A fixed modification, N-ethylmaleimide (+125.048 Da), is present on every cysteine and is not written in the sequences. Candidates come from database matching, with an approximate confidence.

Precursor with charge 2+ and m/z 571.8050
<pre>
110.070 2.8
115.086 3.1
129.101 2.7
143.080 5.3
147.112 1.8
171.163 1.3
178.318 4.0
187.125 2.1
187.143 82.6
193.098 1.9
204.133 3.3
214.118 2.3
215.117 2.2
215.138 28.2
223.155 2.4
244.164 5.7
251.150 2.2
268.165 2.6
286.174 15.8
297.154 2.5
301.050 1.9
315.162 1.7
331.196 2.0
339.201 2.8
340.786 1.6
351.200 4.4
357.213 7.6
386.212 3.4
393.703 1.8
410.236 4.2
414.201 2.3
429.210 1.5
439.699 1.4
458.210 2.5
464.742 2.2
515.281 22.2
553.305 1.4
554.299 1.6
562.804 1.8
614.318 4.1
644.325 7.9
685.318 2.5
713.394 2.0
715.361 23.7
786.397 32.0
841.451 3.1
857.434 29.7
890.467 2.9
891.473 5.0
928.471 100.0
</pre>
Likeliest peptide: TIAAAAEPSSPK
Est. probability: 99%
Close rivals: none found
Mods: none
Elemental formula: C49H83N13O18
Mass error: -2.1 ppm
Precursor neutral mass: 1141.595 Da
Order not fixed by the main ion series: T1-I2, P8-S9
Marked peaks:
  147.11 y1
  244.16 y2
  331.20 y3
  515.28 y5
  644.33 y6
  715.36 y7
  786.40 y8
  393.70 y8++
  857.43 y9
  928.47 y10
  464.74 y10++
  215.14 b2
  286.17 b3
  357.21 b4
  129.10 y1-H2O
  268.17 b3-H2O
  339.20 b4-H2O
  410.24 b5-H2O
  187.14 a2
  562.80 p-H2O++
  115.09 int. AA-CO
  143.08 int. AA
  214.12 int. AAA

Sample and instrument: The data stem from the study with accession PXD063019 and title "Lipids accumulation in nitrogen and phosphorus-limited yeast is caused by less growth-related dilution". The study's record names Yarrowia lipolytica and Rhodotorula toruloides. Sample details: strain: IFO0880; material: cells; method: label-free data-dependent acquisition, Orbitrap Fusion Lumos. The peptides come from proteins digested with trypsin. Fragmentation was done with HCD.